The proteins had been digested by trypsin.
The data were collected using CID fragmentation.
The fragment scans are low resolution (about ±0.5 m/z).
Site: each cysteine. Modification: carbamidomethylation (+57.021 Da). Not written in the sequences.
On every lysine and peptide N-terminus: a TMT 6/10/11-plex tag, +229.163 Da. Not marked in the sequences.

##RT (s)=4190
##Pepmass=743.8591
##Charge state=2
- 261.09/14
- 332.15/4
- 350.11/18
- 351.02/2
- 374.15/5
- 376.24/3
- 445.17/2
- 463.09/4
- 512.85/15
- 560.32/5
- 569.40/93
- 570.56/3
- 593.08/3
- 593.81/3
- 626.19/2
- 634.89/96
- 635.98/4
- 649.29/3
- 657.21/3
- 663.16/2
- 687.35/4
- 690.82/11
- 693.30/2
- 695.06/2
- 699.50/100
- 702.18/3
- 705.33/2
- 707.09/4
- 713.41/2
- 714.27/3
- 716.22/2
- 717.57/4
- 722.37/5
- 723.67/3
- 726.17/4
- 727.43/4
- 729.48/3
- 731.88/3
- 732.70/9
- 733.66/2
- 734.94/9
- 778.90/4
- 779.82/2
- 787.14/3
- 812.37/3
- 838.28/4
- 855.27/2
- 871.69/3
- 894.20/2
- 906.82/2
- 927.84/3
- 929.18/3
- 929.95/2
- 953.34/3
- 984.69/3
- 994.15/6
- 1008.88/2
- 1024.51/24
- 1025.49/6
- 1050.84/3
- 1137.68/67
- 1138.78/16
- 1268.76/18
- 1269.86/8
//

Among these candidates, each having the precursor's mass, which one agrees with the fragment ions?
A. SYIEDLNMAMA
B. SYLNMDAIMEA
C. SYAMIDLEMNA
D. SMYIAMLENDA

It is B, SYLNMDAIMEA.

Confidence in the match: near certain
Interpreted peaks:
  332.15 y(3)-H2O
  350.11 y(3)
  351.02 y(3) iso1
  445.17 y(4)-H2O
  463.09 y(4)
  649.29 y(6)
  734.94 parent-H2O++
  838.28 b(5)
  953.34 b(6)
  1024.51 b(7)
  1025.49 b(7) iso1
  1137.68 b(8)
  1138.78 b(8) iso1
  1268.76 b(9)
  1269.86 b(9) iso1